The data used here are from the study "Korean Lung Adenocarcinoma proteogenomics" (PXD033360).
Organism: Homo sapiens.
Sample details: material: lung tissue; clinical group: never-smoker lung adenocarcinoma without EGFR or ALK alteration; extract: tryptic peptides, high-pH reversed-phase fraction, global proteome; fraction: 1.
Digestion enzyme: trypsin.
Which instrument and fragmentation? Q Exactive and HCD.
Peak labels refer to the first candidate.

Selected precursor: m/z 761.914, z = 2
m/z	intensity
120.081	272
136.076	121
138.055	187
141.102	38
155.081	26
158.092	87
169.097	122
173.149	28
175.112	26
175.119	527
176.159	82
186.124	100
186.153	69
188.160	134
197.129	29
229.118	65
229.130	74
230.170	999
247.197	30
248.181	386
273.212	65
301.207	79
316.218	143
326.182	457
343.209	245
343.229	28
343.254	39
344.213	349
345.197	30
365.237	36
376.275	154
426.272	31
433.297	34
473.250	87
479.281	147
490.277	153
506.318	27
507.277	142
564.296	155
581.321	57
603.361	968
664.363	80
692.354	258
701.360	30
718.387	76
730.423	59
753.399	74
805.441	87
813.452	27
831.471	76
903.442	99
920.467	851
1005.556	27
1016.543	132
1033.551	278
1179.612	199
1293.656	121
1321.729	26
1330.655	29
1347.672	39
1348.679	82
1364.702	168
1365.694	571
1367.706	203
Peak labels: immonium F (120.081); immonium Y (136.076); int(PA-28) (141.102); y1-17 (158.092); int(PA) (169.097); y1 (175.119); int(LD) (229.118); y2-17 (229.130); cleaved tag (230.170); a1 (316.218); y3-17 (326.182); y3 (343.209); b1 (344.213); y4-17 (473.250); a2 (479.281); y4 (490.277); b2 (507.277); b3 (564.296); y5 (603.361); a4 (664.363); b4 (692.354); y6-17 (701.360); y6 (718.387); p-17(2+) (753.399); b5 (805.441); y7 (831.471); b6-17 (903.442); b6 (920.467); a7 (1005.556); y9 (1016.543); b7 (1033.551); y10 (1179.612)
Sequences that fit:
* (tmt)-NYGQLDIFPAR, very strong
Formula: C67[13C]4H108N17[15N]O19 | Theoretical neutral mass: 1521.8143 Da | Backbone bonds with an ion: 9 of 10 | Neutral mass: 1521.813 Da | Order taken from the database: P9-A10